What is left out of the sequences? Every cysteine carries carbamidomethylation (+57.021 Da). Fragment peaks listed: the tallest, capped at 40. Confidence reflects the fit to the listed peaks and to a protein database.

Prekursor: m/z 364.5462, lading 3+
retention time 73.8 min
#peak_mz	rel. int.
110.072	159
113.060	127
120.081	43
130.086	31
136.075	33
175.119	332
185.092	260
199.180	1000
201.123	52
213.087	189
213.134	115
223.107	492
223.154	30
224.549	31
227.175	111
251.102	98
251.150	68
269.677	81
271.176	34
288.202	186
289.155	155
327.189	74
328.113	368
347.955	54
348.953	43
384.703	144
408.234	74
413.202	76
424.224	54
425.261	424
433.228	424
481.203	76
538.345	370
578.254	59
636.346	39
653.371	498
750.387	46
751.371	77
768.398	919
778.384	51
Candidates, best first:
1) LLPDDIHIR 99%
Monoisotopic mass: 1090.6135 Da; Precursor error: +3.0 ppm; Explained intensity: 85%; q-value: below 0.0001; Neutral mass: 1090.617 Da
Peaks accounted for:
immonium H	110.07
y1	175.12
int PD-CO	185.09
a2	199.18
int PD	213.09
y3++	213.13
int IH-CO	223.15
b2	227.18
int IH	251.15
y4++	269.68
y2-NH3	271.18
y2	288.20
y7+++	289.16
y5++	327.19
int PDD	328.11
y6++	384.70
y3-NH3	408.23
y7-H2O++	424.22
y3	425.26
y7++	433.23
int DDIH	481.20
y4	538.35
int PDDIH	578.25
y5-NH3	636.35
y5	653.37
y6-H2O	750.39
y6-NH3	751.37
y6	768.40

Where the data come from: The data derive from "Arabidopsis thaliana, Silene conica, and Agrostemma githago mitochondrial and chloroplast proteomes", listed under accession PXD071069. The sample: organism: Arabidopsis thaliana; strain: Col-0; material: purified chloroplasts from rosette leaves; time: about 9 weeks after sowing; medium: potting mix, short day (10 h light); extract: PreOmics iST lysis, S-trap tryptic digest. The protease here was trypsin. MS/MS on Q Exactive HF, fragmentation by HCD.